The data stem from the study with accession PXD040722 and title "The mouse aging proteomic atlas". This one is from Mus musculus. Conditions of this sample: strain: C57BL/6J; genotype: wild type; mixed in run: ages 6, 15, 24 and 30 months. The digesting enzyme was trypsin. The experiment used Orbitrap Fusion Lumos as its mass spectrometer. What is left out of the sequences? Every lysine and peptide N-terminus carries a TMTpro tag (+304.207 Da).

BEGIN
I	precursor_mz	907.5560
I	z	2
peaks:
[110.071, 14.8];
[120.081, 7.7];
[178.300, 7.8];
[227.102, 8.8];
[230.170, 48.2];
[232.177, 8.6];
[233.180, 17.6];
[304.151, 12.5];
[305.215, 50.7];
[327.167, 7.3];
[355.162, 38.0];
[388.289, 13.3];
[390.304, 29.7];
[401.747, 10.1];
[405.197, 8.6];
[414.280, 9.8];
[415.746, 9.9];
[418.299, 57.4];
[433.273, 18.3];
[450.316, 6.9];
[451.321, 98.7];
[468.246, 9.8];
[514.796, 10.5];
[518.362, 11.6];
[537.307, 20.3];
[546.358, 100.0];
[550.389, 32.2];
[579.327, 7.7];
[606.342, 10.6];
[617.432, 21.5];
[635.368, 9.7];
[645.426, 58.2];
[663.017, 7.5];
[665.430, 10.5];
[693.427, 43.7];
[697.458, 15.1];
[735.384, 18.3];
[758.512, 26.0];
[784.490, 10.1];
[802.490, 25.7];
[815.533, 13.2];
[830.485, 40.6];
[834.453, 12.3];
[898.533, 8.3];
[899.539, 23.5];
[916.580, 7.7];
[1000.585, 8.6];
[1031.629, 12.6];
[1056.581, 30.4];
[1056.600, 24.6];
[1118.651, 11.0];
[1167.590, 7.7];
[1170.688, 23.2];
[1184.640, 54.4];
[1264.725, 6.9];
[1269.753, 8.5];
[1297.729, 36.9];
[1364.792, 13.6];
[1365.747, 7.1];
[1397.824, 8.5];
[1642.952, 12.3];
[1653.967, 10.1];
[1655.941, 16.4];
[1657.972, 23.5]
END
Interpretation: LQVLGTNSFVK 99%
Precursor mass error: +0.9 ppm | Explained intensity: 43% | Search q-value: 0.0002 | From protein: Protein EFR3 homolog A (Efr3a, Q8BG67) | Protein positions: 115-125 | Observed mass: 1813.097 Da | Order not shown by the fragments: none
Fragment annotation:
- Imm-F, 120.081
- cleaved tag, 305.215
- a1, 390.304
- b1, 418.299
- y1, 451.321
- a2, 518.362
- b2, 546.358
- y2, 550.389
- a3, 617.432
- b3, 645.426
- y3, 697.458
- b4, 758.512
- y4, 784.490
- b5, 815.533
- y5, 898.533
- b6, 916.580
- y7, 1056.600
- b9, 1264.725